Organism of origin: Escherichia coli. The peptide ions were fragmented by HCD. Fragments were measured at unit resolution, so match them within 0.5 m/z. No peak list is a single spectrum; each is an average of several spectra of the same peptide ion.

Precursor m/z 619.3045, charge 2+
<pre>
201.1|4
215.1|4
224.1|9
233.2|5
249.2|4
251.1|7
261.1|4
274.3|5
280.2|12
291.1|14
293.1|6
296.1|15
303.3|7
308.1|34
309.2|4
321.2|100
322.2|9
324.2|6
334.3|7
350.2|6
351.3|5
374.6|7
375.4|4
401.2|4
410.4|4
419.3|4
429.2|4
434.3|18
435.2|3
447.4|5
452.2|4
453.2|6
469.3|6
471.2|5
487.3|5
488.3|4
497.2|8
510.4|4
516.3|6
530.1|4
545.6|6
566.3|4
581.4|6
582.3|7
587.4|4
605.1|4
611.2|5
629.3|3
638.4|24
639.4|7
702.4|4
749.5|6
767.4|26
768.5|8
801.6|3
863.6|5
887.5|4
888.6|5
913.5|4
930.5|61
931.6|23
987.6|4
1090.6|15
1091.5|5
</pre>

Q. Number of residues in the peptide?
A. 10 residues in total.

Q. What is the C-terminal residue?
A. K (lysine).

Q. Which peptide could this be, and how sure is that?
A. FC[+57.0215]YEGFL[+6.0201]PAK - 0.99

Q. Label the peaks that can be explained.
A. y8 = 930.5, b2 = 308.1, y7 = 767.4, y6 = 638.4, y8 13C = 931.6, y4 = 434.3, y9 = 1090.6, b2-17 or y5^2 = 291.1, a2 = 280.2, y7 13C = 768.5, y6 13C = 639.4, b4-18 = 582.3, y7-18 = 749.5, b3-18 = 453.2, y5 = 581.4, b3 = 471.2, y2-17 = 201.1, y8-17 = 913.5, y4 13C = 435.2

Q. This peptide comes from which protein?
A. Ribosomal RNA small subunit methyltransferase I (rsmI, P67087), residues 139 to 148.